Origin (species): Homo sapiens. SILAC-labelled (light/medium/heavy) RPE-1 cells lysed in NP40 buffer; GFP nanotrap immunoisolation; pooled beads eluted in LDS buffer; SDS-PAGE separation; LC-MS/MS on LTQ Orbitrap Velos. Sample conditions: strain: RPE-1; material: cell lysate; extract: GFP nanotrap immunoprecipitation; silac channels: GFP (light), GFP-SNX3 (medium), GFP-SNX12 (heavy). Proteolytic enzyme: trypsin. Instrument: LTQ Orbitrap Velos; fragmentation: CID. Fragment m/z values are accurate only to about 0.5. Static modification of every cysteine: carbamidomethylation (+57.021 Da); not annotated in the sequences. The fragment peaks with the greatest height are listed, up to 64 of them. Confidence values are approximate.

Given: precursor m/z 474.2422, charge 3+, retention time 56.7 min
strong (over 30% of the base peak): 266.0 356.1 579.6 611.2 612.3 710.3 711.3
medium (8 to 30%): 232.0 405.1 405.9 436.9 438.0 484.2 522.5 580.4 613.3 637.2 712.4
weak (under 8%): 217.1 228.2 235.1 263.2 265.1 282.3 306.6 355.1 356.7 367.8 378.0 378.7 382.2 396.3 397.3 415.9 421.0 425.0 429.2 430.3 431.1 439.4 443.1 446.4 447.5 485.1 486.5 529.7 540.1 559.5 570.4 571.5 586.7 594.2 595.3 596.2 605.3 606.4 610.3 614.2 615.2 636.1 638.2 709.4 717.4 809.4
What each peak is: 484.2 [y4] | 612.3 [y5 +Q] | 540.1 [b4] | 611.2 [b5 +A] | 710.3 [b6 +V] | 809.4 [b7 +V] | 405.1 [b7++] | 356.1 [y6++ or b6++] | 485.1 [y4 M+1] | 613.3 [y5 M+1]
Interpretation: R(+6)FDDAVVQSDMK(+4) (almost certain, 99%)
Modified residues: a heavy SILAC label on R1 and a SILAC label on K12 | Calculated monoisotopic mass: 1419.7062 Da | Intensity explained: 41% | Cleavages seen: 5 of 11 | Protein: Heat shock cognate 71 kDa protein (HSPA8, P11142) | Taxon: Homo sapiens | Observed mass: 1419.705 Da